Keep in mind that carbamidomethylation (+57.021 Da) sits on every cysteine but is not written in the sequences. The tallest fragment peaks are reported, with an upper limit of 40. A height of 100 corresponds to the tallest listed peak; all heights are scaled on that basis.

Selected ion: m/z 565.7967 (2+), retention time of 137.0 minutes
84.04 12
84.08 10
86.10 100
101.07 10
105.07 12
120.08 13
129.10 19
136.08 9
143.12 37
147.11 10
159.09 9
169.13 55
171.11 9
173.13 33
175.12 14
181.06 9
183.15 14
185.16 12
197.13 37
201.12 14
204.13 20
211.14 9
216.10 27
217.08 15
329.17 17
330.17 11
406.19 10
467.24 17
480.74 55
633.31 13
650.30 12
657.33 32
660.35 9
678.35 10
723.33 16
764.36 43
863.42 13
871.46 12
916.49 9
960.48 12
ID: GIPVMNLSDGK 99%
Theoretical neutral mass: 1129.5801 Da
Share of listed intensity explained: 64%
Cleavages seen: 7 of 10
Protein match: Protein HIRA (HIRA, P54198)
Residues: 833-843
Observed mass: 1129.579 Da
Assigned peaks:
86.10,Imm-L/I
480.74,y9²⁺
169.13,internal PV-CO
764.36,y7
197.13,internal PV
143.12,a2
173.13,internal LS-CO
204.13,y2
129.10,y1-H2O
183.15,internal IP-CO
201.12,internal LS
863.42,y8
633.31,y6
960.48,y9
406.19,y4
84.08,Imm-K-NH3
147.11,y1
171.11,b2
211.14,internal IP

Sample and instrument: The sample comes from Homo sapiens. Sample conditions: strain: K562; treatment: none (nuclear proteome); extract: nuclear extract, FASP digest; method: label-free, SAX fractionation; fraction: SAX pH 11. Fragmentation mode: HCD.